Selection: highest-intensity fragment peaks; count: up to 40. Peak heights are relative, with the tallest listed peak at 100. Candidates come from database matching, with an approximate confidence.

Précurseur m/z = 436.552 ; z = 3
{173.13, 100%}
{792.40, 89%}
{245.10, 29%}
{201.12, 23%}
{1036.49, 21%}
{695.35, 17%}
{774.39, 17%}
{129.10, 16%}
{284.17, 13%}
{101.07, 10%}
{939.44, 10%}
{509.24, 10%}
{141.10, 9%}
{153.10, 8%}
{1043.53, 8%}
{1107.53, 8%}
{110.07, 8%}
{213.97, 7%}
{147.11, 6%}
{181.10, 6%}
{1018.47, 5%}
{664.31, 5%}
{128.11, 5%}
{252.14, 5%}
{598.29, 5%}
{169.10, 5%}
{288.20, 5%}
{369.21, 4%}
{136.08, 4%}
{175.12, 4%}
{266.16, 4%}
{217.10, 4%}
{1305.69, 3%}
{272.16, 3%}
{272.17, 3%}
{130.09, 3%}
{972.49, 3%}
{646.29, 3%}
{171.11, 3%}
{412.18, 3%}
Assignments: 147.11 -> y1 | 284.17 -> y2 | 598.29 -> y5 | 695.35 -> y6 | 792.40 -> y7 | 939.44 -> y8 | 1036.49 -> y9 | 1107.53 -> y10 | 201.12 -> b2 | 272.16 -> b3 | 369.21 -> b4 | 129.10 -> y1-H2O | 130.09 -> y1-NH3 | 266.16 -> y2-H2O | 774.39 -> y7-H2O | 972.49 -> y9-CH4SO | 1018.47 -> y9-H2O | 1043.53 -> y10-CH4SO | 173.13 -> a2 | 141.10 -> int. AP-CO | 169.10 -> int. AP | 171.11 -> int. VA | 217.10 -> int. PM[Oxidation]-CO | 245.10 -> int. PM[Oxidation] | 412.18 -> int. PAQD | 509.24 -> int. PPAQD | 646.29 -> int. PPAQDH | 101.07 -> immonium Q | 110.07 -> immonium H
Sequence: TVAPM[Oxidation]PPAQDHK
Estimated confidence: 0.99
Formula: C56H90N16O18S; Cleavages seen: 8 of 11; Protein: Trifunctional purine biosynthetic protein adenosine-3 (GART, P22102); Position in protein: 208-219; Observed mass: 1306.634 Da; Order taken from the database: T1-V2, A8-D10

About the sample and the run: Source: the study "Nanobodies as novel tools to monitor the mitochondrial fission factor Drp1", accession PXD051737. Sampled organism(s): Homo sapiens. Sample conditions: strain: HEK293; material: cell lysate pull-down (bound fraction); extract: nanotrap immunoprecipitation. Protease for the digest: trypsin. Spectra from Q Exactive HF. Processing: isotope clusters collapsed and converted to charge 1; other peaks left as measured.